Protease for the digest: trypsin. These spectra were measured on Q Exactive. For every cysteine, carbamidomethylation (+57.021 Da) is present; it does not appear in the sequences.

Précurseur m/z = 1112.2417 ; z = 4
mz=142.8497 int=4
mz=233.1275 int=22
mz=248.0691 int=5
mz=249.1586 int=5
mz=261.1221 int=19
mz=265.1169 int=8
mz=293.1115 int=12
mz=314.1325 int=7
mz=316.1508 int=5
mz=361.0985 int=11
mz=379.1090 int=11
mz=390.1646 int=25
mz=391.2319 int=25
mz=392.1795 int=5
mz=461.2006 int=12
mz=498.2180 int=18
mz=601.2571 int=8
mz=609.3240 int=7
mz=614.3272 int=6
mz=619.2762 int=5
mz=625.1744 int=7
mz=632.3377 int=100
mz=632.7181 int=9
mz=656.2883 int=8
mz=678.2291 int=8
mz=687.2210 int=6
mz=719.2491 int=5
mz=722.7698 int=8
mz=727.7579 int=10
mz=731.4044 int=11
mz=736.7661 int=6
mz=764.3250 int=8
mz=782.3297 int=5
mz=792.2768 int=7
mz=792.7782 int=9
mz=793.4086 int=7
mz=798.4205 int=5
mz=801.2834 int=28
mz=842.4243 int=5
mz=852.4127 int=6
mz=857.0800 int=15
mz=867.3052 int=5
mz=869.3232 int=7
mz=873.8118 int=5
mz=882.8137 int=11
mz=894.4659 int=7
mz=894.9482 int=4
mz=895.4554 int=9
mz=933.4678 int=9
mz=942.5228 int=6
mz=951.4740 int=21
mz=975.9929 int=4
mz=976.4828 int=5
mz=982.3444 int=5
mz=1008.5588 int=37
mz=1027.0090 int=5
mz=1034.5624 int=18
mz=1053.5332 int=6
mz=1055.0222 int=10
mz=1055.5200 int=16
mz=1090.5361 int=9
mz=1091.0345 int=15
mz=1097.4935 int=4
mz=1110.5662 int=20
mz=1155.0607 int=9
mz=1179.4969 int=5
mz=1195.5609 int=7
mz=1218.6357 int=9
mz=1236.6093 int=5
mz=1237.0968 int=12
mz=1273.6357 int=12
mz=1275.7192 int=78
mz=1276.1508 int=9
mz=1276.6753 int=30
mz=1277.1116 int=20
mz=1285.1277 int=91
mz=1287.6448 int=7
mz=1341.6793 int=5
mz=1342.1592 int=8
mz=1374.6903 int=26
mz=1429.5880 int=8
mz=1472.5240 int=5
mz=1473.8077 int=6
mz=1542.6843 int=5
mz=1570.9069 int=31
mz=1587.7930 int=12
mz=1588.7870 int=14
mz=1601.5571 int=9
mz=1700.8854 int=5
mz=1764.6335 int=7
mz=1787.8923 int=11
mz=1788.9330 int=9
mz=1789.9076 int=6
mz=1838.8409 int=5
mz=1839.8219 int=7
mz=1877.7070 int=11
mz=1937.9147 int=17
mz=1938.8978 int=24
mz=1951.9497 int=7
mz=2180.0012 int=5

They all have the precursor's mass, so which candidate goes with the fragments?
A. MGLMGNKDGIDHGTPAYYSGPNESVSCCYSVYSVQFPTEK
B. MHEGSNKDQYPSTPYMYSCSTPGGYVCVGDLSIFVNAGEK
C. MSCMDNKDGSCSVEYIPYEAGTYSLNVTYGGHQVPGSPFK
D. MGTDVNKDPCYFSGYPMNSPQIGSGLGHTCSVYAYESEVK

Option: C; peptide: MSCMDNKDGSCSVEYIPYEAGTYSLNVTYGGHQVPGSPFK. b and y ions matched: 0 for A, 0 for B, 31 for C and 0 for D.

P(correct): 0.99
Explained peaks: 233.1275 internal PY-CO, 248.0691 internal SC, 261.1221 internal PY, 265.1169 internal TY, 293.1115 internal EY, 316.1508 internal SVE, 361.0985 b3-H2O+, 379.1090 b3+, 390.1646 internal PYE, 391.2319 y3+, 392.1795 internal VEY, 461.2006 internal PYEA, 614.3272 y6-H2O+, 625.1744 b5+, 632.3377 y6+, 678.2291 b12-H2O++, 687.2210 b12++, 727.7579 b13-H2O++, 731.4044 y7+, 736.7661 b13++, 792.2768 b14-H2O++, 792.7782 b14-NH3++, 801.2834 b14++, 842.4243 y8-NH3+, 857.0800 y24+++, 867.3052 b7+, 873.8118 b15-H2O++, 882.8137 b15++, 894.4659 y17++, 975.9929 y18++, 982.3444 b8+, 1053.5332 y10+, 1055.0222 y20++, 1055.5200 y20++ 13C, 1090.5361 y21++, 1091.0345 y21++ 13C, 1110.5662 y11+, 1155.0607 y22++, 1236.6093 y23++, 1273.6357 y12+, 1285.1277 y24++, 1341.6793 y25++, 1374.6903 y13+, 1472.5240 b13+, 1587.7930 y15+, 1588.7870 y15+ 13C, 1601.5571 b14+, 1700.8854 y16+, 1764.6335 b15+, 1787.8923 y17+, 1877.7070 b16+